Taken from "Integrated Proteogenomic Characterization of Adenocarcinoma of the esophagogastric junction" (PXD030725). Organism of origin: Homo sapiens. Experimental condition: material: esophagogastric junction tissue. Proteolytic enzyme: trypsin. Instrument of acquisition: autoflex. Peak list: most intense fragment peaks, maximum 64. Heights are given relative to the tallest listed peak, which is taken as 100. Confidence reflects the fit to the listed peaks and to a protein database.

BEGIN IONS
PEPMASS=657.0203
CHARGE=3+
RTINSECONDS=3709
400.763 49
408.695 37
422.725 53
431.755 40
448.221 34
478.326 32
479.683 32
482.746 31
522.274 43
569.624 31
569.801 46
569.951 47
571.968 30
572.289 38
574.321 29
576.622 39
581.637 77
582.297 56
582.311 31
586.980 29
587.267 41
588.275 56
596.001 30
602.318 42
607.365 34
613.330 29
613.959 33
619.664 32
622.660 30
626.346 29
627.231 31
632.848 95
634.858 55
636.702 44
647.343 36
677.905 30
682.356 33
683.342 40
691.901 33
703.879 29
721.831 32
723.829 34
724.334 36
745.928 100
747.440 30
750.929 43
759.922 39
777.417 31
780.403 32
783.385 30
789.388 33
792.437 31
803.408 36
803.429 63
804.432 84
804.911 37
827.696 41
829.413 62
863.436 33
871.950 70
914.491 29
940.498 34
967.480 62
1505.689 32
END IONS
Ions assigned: 588.28 -> y5; 829.41 -> y7; 682.36 -> y12++; 803.43 -> y14++; 871.95 -> y15++; 581.64 -> y15+++; 777.42 -> b7; 634.86 -> b11++; 759.92 -> b13++; 683.34 -> y6-H2O; 863.44 -> y15-NH3++; 626.35 -> b11-NH3++; 750.93 -> b13-H2O++
Interpretation: LLHLEGNLLHQLHPSTF
Chance of being right: 0.99
Alternatives: none in contention
Elemental formula: C91H141N25O24
Calculated mass: 1968.0581 Da
Precursor mass error: -9.7 ppm
From protein: Matrix-remodeling-associated protein 5 (MXRA5, Q9NR99)
Protein positions: 155-171
Organism: Homo sapiens
Measured neutral mass: 1968.039 Da
Specificity: one end was not made by the enzyme
Stretches of unproven order: L4-E5, G6-N7, L8-H10, P14-F17